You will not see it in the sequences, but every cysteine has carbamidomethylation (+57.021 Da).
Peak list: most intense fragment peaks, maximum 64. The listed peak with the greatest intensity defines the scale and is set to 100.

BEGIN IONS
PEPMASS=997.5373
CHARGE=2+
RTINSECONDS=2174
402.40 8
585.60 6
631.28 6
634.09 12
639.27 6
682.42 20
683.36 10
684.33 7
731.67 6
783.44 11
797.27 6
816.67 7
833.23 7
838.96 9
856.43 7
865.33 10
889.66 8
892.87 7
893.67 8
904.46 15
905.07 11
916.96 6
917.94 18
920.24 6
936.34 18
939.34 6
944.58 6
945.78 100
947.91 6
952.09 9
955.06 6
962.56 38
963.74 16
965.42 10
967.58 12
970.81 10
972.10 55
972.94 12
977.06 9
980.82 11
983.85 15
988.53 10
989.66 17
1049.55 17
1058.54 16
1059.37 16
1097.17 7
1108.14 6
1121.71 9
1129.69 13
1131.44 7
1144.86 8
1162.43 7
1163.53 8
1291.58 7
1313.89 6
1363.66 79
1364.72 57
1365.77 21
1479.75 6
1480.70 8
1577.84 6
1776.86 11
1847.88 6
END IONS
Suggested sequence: SVLESDPHALIEGMIIAAK [very high]
Mods: none
Chemical formula: C88H148N22O28S
Error: +2.3 ppm
Intensity explained: 49%
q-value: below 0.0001
Stretches of unproven order: S1-V2, L3-E4, S5-D6, G13-M14, I16-A17
Peak annotations: y9 at 945.78, y13 at 1363.66, y13 iso1 at 1364.72, y13^2 at 682.42, b9 at 936.34, b10 at 1049.55, y10 at 1058.54, y17^2 at 904.46, y11 at 1129.69, y12^2 at 634.09, y15^2 at 783.44, b17 at 1776.86, precursor-H2O^2 at 988.53, b8 at 865.33, y16-H2O^2 at 838.96, y4 at 402.40, b12 at 1291.58, b11 at 1162.43, b6 at 631.28, b18 at 1847.88, b14 at 1479.75

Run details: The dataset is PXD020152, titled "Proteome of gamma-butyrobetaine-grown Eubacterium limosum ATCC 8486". The analysed material came from Eubacterium limosum. Conditions of this sample: strain: ATCC 8486; genome: CP019962.1; material: cells; treatment: gamma-butyrobetaine as growth substrate; dose: 50 mM; medium: defined anaerobic low salt medium. The protease used was trypsin. The mass spectrometer used for acquisition was Orbitrap Fusion. Low-resolution MS/MS; allow 0.5 m/z on fragment masses.